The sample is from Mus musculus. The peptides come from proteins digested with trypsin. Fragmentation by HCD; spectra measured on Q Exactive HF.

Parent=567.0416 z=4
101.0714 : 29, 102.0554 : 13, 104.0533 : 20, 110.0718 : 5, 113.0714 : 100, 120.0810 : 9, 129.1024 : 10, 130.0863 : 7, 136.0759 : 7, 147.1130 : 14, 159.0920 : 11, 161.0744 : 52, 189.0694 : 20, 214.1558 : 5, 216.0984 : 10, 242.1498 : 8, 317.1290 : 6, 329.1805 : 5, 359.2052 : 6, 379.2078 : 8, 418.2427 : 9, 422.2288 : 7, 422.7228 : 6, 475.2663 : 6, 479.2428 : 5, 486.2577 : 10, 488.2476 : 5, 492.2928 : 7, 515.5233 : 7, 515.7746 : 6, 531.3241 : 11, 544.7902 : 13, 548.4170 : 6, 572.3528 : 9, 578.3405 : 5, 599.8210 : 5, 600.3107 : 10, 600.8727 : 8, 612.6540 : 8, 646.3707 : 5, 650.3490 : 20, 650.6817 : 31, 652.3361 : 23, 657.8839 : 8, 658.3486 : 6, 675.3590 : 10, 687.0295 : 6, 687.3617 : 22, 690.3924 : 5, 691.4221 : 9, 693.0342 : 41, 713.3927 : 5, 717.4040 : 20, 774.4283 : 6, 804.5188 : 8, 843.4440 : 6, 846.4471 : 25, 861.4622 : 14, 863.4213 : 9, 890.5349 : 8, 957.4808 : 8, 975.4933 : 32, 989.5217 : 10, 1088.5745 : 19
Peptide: GMQIRYNVSQLEEWLRDK
Match confidence: 99%
Elemental formula: C99H157N29O30S
Calculated monoisotopic mass: 2264.1372 Da
Explained intensity: 61%
Cleavages seen: 12 of 17
Organism: Mus musculus
Precursor neutral mass: 2264.137 Da
Interpreted peaks:
y_1	147.1130
y_3	418.2427
y_4	531.3241
y_5	717.4040
y_5++	359.2052
y_6	846.4471
y_7	975.4933
y_7++	488.2476
y_8	1088.5745
y_8++	544.7902
y_10++	652.3361
y_14+++	612.6540
y_15+++	650.3490
y_16+++	693.0342
b_2	189.0694
b_3	317.1290
b_7	863.4213
y_1-H2O	129.1024
y_1-NH3	130.0863
y_7-H2O	957.4808
y_7-H2O++	479.2428
y_9-H2O++	599.8210
y_9-NH3++	600.3107
a_2	161.0744
internal-QI-CO	214.1558
internal-SQ	216.0984
internal-QI	242.1498
internal-SQL	329.1805
Imm-Q	101.0714
Imm-E	102.0554
Imm-M	104.0533
Imm-Y	136.0759
Imm-W	159.0920
y_15+++ isotope	650.6817